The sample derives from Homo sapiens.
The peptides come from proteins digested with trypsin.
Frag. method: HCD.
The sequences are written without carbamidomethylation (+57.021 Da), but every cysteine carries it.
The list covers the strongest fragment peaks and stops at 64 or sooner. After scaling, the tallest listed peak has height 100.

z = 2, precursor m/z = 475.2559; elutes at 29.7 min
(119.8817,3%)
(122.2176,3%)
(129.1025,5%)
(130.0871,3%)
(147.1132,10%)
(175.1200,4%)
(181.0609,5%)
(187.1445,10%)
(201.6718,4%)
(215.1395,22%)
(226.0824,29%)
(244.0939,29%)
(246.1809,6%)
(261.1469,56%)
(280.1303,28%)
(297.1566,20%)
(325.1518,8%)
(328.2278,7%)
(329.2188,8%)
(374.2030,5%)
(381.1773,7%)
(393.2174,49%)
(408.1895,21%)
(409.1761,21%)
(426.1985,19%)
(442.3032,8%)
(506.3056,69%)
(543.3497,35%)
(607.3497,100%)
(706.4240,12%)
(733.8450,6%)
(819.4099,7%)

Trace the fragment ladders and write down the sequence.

The precursor appears at m/z 475.2559 with charge 2+; its neutral mass is 948.497 Da.

Stepping through the y ions from the C-terminus, beginning from water plus a proton (19.018):
y1 147.1132: +128.0954 = K
y2 246.1809: +99.0677 = V
y3 393.2174: +147.0365 = M(+15.99)
y4 506.3056: +113.0882 = L/I
y5 607.3497: +101.0441 = T
y6 706.4240: +99.0743 = V
MH+ - last y ion: 243.08 = a gap that could be D + Q, or E + N

Result: <243.08>VTLM[+15.9949]VK, incomplete where a mass is shown. L stands for leucine or isoleucine, which have the same mass.

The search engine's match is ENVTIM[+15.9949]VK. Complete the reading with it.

EN accounts for the 243.08 gap (calc. 243.086).
Total: 948.495 Da calculated, 948.497 Da from the precursor.

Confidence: secure, 99%
Fragment matches:
  129.1025 y1-H2O
  130.0871 y1-NH3
  147.1132 y1
  187.1445 internal-TI-CO
  215.1395 internal-TI
  226.0824 b2-H2O
  244.0939 b2
  246.1809 y2
  325.1518 b3-H2O
  329.2188 y3-CH4SO
  393.2174 y3
  426.1985 b4-H2O
  442.3032 y4-CH4SO
  506.3056 y4
  543.3497 y5-CH4SO
  607.3497 y5
  706.4240 y6